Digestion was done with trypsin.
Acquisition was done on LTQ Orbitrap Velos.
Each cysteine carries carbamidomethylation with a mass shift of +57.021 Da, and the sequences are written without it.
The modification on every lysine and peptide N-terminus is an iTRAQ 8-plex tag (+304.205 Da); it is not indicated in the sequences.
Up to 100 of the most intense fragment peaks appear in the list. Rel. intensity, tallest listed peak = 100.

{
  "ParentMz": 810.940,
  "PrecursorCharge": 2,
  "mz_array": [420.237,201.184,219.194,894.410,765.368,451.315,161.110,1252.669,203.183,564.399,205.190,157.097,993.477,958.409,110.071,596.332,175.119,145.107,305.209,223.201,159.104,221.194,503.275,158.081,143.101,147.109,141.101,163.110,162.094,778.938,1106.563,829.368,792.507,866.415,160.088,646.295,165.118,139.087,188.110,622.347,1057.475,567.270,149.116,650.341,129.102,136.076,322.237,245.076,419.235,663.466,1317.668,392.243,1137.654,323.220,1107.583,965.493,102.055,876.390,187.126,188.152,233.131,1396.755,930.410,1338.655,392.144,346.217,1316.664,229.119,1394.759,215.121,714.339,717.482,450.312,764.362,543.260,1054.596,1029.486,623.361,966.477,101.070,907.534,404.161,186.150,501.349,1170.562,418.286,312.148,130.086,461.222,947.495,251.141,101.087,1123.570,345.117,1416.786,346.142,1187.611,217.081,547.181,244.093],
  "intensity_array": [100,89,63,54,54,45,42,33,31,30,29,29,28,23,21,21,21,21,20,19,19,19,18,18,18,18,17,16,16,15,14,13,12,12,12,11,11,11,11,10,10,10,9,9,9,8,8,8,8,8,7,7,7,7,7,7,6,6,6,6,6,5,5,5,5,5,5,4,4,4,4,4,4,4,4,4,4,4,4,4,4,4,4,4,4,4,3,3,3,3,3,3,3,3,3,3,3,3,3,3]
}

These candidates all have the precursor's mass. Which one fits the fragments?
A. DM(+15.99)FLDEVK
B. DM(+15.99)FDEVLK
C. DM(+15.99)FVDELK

Answer B: DM(+15.99)FDEVLK. Matched b and y ions by option: 7 for A, 13 for B and 9 for C.

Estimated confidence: 99%
What each peak is:
  102.055 imm(E)
  305.209 whole tag
  392.243 a1
  420.237 b1
  451.315 y1
  503.275 b2-CH4SO
  564.399 y2
  567.270 b2
  650.341 b3-CH4SO
  663.466 y3
  714.339 b3
  765.368 b4-CH4SO
  778.938 parent-CH4SO^2
  792.507 y4
  829.368 b4
  894.410 b5-CH4SO
  907.534 y5
  930.410 a5
  958.409 b5
  993.477 b6-CH4SO
  1029.486 a6
  1054.596 y6
  1057.475 b6
  1106.563 b7-CH4SO
  1170.562 b7